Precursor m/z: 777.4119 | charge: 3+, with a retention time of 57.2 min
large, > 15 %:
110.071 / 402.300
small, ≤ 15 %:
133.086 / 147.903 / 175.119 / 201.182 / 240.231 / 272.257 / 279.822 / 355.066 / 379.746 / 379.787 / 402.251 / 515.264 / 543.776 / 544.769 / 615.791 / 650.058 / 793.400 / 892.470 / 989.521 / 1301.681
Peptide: (itraq8)-SNTADVHGAALGATEIELTR (confidence 0.90)
Elemental formula: C91[13C]7H164N29[15N]O35; Calculated mass: 2329.2181 Da; Share of listed intensity explained: 32%; Cleavages seen: 6 of 19; Protein match: Transketolase (MAE_14970, B0JUD1); Residues: 262-281; Taxon: Microcystis aeruginosa; Residues whose order the peaks leave open: S1-D5, A9-L11, G12-T19
Ion assignments:
m/z 175.119: y1
m/z 989.521: y9
m/z 1301.681: y13
m/z 793.400: b5
m/z 892.470: b6
m/z 515.264: b7++
m/z 543.776: b8++
m/z 110.071: immonium H

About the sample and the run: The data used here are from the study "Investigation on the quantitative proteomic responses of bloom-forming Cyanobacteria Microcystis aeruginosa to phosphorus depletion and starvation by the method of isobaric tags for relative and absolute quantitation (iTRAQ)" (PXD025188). The sample material stems from Microcystis aeruginosa. The sample: strain: FACHB-905; material: cells; medium: BG-11 with varied phosphorus; time: 7 days; mixed conditions: phosphorus 5.4 mg/L (2 replicates), 0.054 mg/L (3 replicates), 0 mg/L (3 replicates); fraction: SCX fraction 10. The peptides result from digestion with trypsin. MS instrument: Q Exactive HF | fragmentation: HCD.